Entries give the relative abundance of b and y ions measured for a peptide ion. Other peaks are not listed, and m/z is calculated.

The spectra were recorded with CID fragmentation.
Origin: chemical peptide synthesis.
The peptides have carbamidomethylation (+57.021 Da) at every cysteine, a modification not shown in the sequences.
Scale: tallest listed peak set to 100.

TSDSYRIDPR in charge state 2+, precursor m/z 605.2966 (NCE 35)
175.119(1.9) = y1
189.087(0.1) = b2
272.172(61.6) = y2
304.114(0.1) = b3
328.696(0.1) = y5²⁺
387.199(0.2) = y3
391.146(0.7) = b4
410.227(0.2) = y6²⁺
412.201(0.1) = b7²⁺
453.743(1.7) = y7²⁺
500.283(0.3) = y4
518.241(0.3) = b9²⁺
554.209(0.5) = b5
656.384(0.1) = y5
710.310(0.3) = b6
819.447(0.1) = y6
823.394(0.2) = b7
906.479(0.1) = y7
938.421(100.0) = b8
1035.474(0.2) = b9
1108.538(0.1) = y9

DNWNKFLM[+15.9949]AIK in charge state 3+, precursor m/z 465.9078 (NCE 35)
147.113(2.6) = y1
166.121(0.1) = y3²⁺
230.077(11.0) = b2
239.638(1.0) = y4²⁺
260.197(1.1) = y2
296.180(3.9) = y5²⁺
329.651(1.7) = b5²⁺
331.234(4.3) = y3
369.715(4.8) = y6²⁺
403.185(3.5) = b6²⁺
416.156(3.5) = b3
433.762(4.5) = y7²⁺
478.269(15.7) = y4
490.784(28.6) = y8²⁺
530.199(1.1) = b4
533.245(1.5) = b8²⁺
568.763(4.5) = b9²⁺
583.823(100.0) = y9²⁺
591.353(15.9) = y5
625.305(3.9) = b10²⁺
658.294(2.4) = b5
738.422(4.4) = y6
805.363(2.5) = b6
866.517(0.1) = y7
918.447(0.2) = b7
980.560(0.1) = y8
1136.519(0.2) = b9

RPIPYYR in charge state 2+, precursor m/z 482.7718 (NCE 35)
175.119(24.8) = y1
254.161(6.0) = b2
299.653(4.5) = y4²⁺
314.184(0.4) = b5²⁺
338.182(3.4) = y2
356.195(1.3) = y5²⁺
367.245(27.0) = b3
404.721(6.4) = y6²⁺
464.298(12.1) = b4
501.246(1.1) = y3
598.298(34.9) = y4
627.361(24.3) = b5
711.382(8.9) = y5
790.425(44.9) = b6
808.435(100.0) = y6

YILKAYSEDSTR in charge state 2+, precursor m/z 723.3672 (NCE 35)
276.167(1.3) = y2
277.155(15.4) = b2
363.199(16.1) = y3
390.239(6.6) = b3
464.704(0.1) = y8²⁺
478.226(7.6) = y4
518.334(5.8) = b4
528.751(21.0) = y9²⁺
542.271(0.1) = b9²⁺
585.293(44.7) = y10²⁺
585.787(44.7) = b10²⁺
589.371(19.0) = b5
607.268(6.9) = y5
636.311(0.3) = b11²⁺
641.836(2.6) = y11²⁺
694.300(25.3) = y6
752.434(8.0) = b6
839.466(3.0) = b7
857.364(64.6) = y7
928.401(100.0) = y8
968.509(3.1) = b8
1056.496(22.9) = y9
1083.536(10.7) = b9
1169.580(15.5) = y10
1170.568(8.7) = b10
1271.615(0.9) = b11
1282.664(0.2) = y11

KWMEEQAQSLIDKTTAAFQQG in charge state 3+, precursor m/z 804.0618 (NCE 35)
288.136(2.0) = b4²⁺
315.182(5.4) = b2
332.156(6.3) = y3
446.222(3.2) = b3
452.205(1.9) = b7²⁺
476.248(6.2) = y9²⁺
479.225(12.0) = y4
516.234(2.6) = b8²⁺
550.262(11.7) = y5
575.265(4.2) = b4
590.304(4.6) = y11²⁺
616.292(14.0) = b10²⁺
621.299(12.1) = y6
646.846(4.7) = y12²⁺
672.834(21.4) = b11²⁺
690.362(16.9) = y13²⁺
704.307(7.1) = b5
722.347(17.4) = y7
730.348(20.8) = b12²⁺
754.391(8.8) = y14²⁺
794.395(56.7) = b13²⁺
823.394(3.5) = y8
832.366(4.5) = b6
844.919(5.3) = b14²⁺
895.443(28.7) = b15²⁺
903.403(6.0) = b7
918.460(3.7) = y17²⁺
930.962(63.6) = b16²⁺
951.489(6.0) = y9
966.480(95.9) = b17²⁺
1031.462(7.0) = b8
1040.014(100.0) = b18²⁺
1048.502(7.2) = y19²⁺
1066.516(3.9) = y10
1104.044(38.2) = b19²⁺
1118.494(4.9) = b9
1141.542(7.3) = y20²⁺
1179.600(3.5) = y11
1231.578(5.0) = b10
1292.684(0.8) = y12
1344.662(2.7) = b11
1379.717(0.6) = y13
1459.689(0.8) = b12
1507.775(0.2) = y14

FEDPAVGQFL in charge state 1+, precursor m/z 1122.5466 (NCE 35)
392.145(2.5) = b3
407.229(0.7) = y3
464.250(1.1) = y4
489.198(0.4) = b4
560.235(4.0) = b5
563.319(12.3) = y5
634.356(1.0) = y6
659.304(63.7) = b6
716.325(11.6) = b7
731.409(50.3) = y7
844.384(78.9) = b8
846.436(18.5) = y8
975.478(1.2) = y9
991.452(100.0) = b9

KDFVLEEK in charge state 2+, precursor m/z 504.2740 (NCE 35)
147.113(3.0) = y1
244.129(7.0) = b2
276.155(23.2) = y2
302.179(0.6) = b5²⁺
309.179(0.8) = y5²⁺
382.713(2.7) = y6²⁺
391.198(4.8) = b3
405.198(6.2) = y3
431.221(4.0) = b7²⁺
440.227(5.9) = y7²⁺
490.266(25.3) = b4
518.282(16.2) = y4
603.350(6.6) = b5
617.350(12.7) = y5
732.393(35.7) = b6
764.419(34.4) = y6
861.435(20.5) = b7
879.446(100.0) = y7

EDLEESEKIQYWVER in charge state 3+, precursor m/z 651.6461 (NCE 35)
202.119(0.6) = y3²⁺
245.077(5.2) = b2
295.158(5.6) = y4²⁺
304.162(10.4) = y2
358.161(6.1) = b3
376.690(11.8) = y5²⁺
403.230(27.3) = y3
440.719(18.0) = y6²⁺
487.203(4.3) = b4
497.261(6.8) = y7²⁺
537.253(6.6) = b9²⁺
561.309(18.2) = y8²⁺
589.309(42.7) = y4
601.283(19.5) = b10²⁺
616.246(11.5) = b5
625.830(15.9) = y9²⁺
669.346(84.1) = y10²⁺
682.814(5.0) = b11²⁺
703.278(3.7) = b6
733.867(100.0) = y11²⁺
752.373(79.0) = y5
775.854(7.7) = b12²⁺
798.389(43.2) = y12²⁺
832.321(4.7) = b7
854.931(15.2) = y13²⁺
880.431(24.0) = y6
889.910(0.5) = b14²⁺
912.444(7.7) = y14²⁺
960.416(3.3) = b8
993.515(2.3) = y7
1073.500(4.1) = b9
1201.558(2.4) = b10
1364.622(0.7) = b11

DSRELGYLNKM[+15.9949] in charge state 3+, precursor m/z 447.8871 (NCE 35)
166.053(3.4) = y1
180.087(0.1) = b3²⁺
203.066(0.9) = b2
204.599(0.6) = y3²⁺
261.141(31.5) = y4²⁺
294.148(4.8) = y2
301.151(10.5) = b5²⁺
329.661(10.1) = b6²⁺
342.673(32.4) = y5²⁺
359.167(4.0) = b3
371.184(22.3) = y6²⁺
408.191(86.2) = y3
411.193(60.6) = b7²⁺
427.726(10.7) = y7²⁺
467.735(50.1) = b8²⁺
488.210(5.0) = b4
492.247(1.8) = y8²⁺
521.275(100.0) = y4
524.757(3.9) = b9²⁺
570.298(9.4) = y9²⁺
588.804(5.8) = b10²⁺
601.294(22.4) = b5
658.315(30.5) = b6
684.339(14.3) = y5
741.360(12.0) = y6
821.379(28.8) = b7
854.444(0.1) = y7
934.463(1.5) = b8
1048.506(0.6) = b9

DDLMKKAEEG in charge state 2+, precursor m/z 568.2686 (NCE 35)
205.082(4.6) = y2
231.061(6.5) = b2
267.132(1.0) = y5²⁺
302.144(2.9) = b5²⁺
331.179(2.2) = y6²⁺
334.124(2.8) = y3
344.145(21.4) = b3
366.191(1.8) = b6²⁺
396.700(8.5) = y7²⁺
401.710(3.0) = b7²⁺
405.162(3.2) = y4
453.242(81.2) = y8²⁺
466.231(17.0) = b8²⁺
475.186(14.9) = b4
510.755(100.0) = y9²⁺
530.753(70.3) = b9²⁺
533.257(49.7) = y5
603.281(3.0) = b5
661.352(45.3) = y6
731.376(7.8) = b6
792.392(36.8) = y7
802.413(7.4) = b7
905.476(5.4) = y8
931.455(26.4) = b8
1020.503(0.5) = y9

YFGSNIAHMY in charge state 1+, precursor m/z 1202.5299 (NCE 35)
368.160(0.2) = b3
450.181(14.1) = y3
455.193(0.4) = b4
521.218(8.5) = y4
569.235(0.6) = b5
634.302(3.0) = y5
682.320(3.6) = b6
748.345(1.6) = y6
753.357(4.4) = b7
835.377(2.0) = y7
890.416(56.5) = b8
892.398(12.6) = y8
1021.456(100.0) = b9
1039.467(7.6) = y9

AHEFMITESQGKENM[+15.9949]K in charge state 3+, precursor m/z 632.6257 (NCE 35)
209.103(12.6) = b2
243.111(0.1) = b4²⁺
269.121(0.1) = y4²⁺
294.148(0.6) = y2
308.631(0.1) = b5²⁺
333.168(0.4) = y5²⁺
338.146(7.4) = b3
361.679(1.4) = y6²⁺
365.173(0.1) = b6²⁺
408.191(2.6) = y3
415.697(0.5) = b7²⁺
425.708(0.4) = y7²⁺
469.224(6.5) = y8²⁺
480.218(0.5) = b8²⁺
485.214(2.4) = b4
523.734(0.7) = b9²⁺
533.745(1.4) = y9²⁺
537.234(2.4) = y4
584.269(4.4) = y10²⁺
587.763(6.1) = b10²⁺
616.255(4.4) = b5
616.274(4.4) = b11²⁺
640.811(2.4) = y11²⁺
665.329(1.1) = y5
706.331(9.7) = y12²⁺
722.350(5.7) = y6
729.339(5.0) = b6
744.843(1.6) = b13²⁺
779.866(36.6) = y13²⁺
801.865(0.9) = b14²⁺
830.387(1.8) = b7
844.387(100.0) = y14²⁺
850.409(1.1) = y7
875.382(2.0) = b15²⁺
912.916(0.3) = y15²⁺
937.441(3.3) = y8
959.429(2.5) = b8
1046.461(0.8) = b9
1066.483(1.4) = y9
1167.531(2.3) = y10
1174.520(0.5) = b10
1231.541(0.4) = b11
1280.615(0.8) = y11
1359.636(0.1) = b12
1411.656(0.1) = y12
1488.679(0.1) = b13

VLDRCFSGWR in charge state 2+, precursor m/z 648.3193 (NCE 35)
213.160(1.6) = b2
328.187(0.9) = b3
361.198(1.5) = y2
396.197(0.1) = b6²⁺
406.679(0.7) = y6²⁺
418.220(3.6) = y3
439.713(1.2) = b7²⁺
468.224(0.7) = b8²⁺
484.730(100.0) = y7²⁺
505.252(7.0) = y4
542.243(5.8) = y8²⁺
561.263(1.5) = b9²⁺
598.785(2.8) = y9²⁺
644.318(0.1) = b5
652.320(2.6) = y5
791.387(5.2) = b6
812.351(18.5) = y6
878.419(6.0) = b7
935.440(11.2) = b8
968.452(0.2) = y7
1083.479(0.3) = y8
1121.520(14.6) = b9